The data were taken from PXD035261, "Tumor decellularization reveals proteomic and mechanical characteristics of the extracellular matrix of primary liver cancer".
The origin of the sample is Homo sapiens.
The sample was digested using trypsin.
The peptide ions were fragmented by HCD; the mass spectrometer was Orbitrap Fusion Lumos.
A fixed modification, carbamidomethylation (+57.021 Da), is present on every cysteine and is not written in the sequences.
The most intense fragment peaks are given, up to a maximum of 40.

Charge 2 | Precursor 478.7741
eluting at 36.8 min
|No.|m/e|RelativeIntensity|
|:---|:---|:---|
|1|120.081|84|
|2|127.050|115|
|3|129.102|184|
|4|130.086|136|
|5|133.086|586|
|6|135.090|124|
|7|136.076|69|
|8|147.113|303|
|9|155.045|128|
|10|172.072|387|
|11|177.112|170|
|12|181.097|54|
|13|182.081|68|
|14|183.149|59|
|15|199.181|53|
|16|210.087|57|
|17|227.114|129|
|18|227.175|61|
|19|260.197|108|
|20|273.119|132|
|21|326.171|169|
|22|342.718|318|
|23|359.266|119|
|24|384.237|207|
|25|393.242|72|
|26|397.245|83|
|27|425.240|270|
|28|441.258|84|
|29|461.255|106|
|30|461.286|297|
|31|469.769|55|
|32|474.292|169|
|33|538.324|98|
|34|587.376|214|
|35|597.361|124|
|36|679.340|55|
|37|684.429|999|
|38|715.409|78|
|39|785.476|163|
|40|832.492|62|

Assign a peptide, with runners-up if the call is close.
GNTPLDVIK
Confidence: 99%

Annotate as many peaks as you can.
| m/z | ion |
|---|---|
| 147.113 | y1+ |
| 260.197 | y2+ |
| 359.266 | y3+ |
| 474.292 | y4+ |
| 587.376 | y5+ |
| 684.429 | y6+ |
| 342.718 | y6++ |
| 785.476 | y7+ |
| 393.242 | y7++ |
| 172.072 | b2+ |
| 273.119 | b3+ |
| 129.102 | y1-H2O+ |
| 130.086 | y1-NH3+ |
| 384.237 | y7-H2O++ |
| 441.258 | y8-H2O++ |
| 155.045 | b2-NH3+ |
| 679.340 | b7-H2O+ |
| 469.769 | precursor-H2O++ |
| 326.171 | internal-PLD |
| 425.240 | internal-PLDV |
| 538.324 | internal-PLDVI |